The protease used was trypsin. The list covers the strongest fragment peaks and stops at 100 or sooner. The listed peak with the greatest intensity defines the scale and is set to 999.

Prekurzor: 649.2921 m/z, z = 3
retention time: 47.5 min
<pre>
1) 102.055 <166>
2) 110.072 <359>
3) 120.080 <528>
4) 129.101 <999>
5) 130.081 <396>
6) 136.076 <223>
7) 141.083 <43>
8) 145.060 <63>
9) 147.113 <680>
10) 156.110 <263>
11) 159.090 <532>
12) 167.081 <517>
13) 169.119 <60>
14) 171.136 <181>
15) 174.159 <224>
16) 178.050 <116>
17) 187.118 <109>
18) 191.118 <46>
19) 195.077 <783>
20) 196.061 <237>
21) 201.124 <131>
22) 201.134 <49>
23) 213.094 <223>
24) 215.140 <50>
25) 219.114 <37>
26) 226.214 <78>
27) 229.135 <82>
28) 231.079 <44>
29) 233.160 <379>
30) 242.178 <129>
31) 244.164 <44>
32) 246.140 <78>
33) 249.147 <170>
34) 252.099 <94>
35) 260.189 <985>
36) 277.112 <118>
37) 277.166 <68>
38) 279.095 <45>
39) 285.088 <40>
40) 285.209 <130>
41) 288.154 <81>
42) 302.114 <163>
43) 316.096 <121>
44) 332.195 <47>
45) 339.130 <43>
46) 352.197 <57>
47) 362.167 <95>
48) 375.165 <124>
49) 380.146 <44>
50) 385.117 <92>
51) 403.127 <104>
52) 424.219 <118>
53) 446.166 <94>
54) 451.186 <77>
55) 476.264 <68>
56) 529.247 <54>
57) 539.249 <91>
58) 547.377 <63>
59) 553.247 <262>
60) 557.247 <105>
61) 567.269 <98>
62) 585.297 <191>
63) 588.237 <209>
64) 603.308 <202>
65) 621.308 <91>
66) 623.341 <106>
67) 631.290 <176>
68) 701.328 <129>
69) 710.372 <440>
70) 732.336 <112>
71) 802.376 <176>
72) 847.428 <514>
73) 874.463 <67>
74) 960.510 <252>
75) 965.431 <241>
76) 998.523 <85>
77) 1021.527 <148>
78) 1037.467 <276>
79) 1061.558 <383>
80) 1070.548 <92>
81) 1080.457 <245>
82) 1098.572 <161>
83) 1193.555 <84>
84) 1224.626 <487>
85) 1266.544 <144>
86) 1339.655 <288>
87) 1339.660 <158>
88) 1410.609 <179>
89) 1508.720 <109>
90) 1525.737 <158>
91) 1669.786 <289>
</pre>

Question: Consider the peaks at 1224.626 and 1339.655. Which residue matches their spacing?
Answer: The separation is 115.029, consistent with aspartate (D) at residue mass 115.027.

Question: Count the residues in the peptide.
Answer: 16 residues in total.

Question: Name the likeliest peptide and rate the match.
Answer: {"EM[Oxidation]GSWDYTLHSFTDIK": "99%"}

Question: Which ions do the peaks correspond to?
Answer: a1 102.055, imm(H) 110.072, imm(F) 120.080, y1-H2O 129.101, imm(Y) 136.076, y1 147.113, imm(W) 159.090, b3-H2O 316.096, int. TLH 352.197, int. DYT 380.146, b4-H2O 403.127, y7++ 424.219, int. GSWD 446.166, int. SFTD 451.186, y5 623.341, y6 710.372, y7 847.428, y8 960.510, y9 1061.558, y10 1224.626, y11 1339.655, y12-NH3 1508.720, y12 1525.737, y14 1669.786

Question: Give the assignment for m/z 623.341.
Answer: m/z 623.341 represents y5, namely the last 5 residues (FTDIK), charge 1+.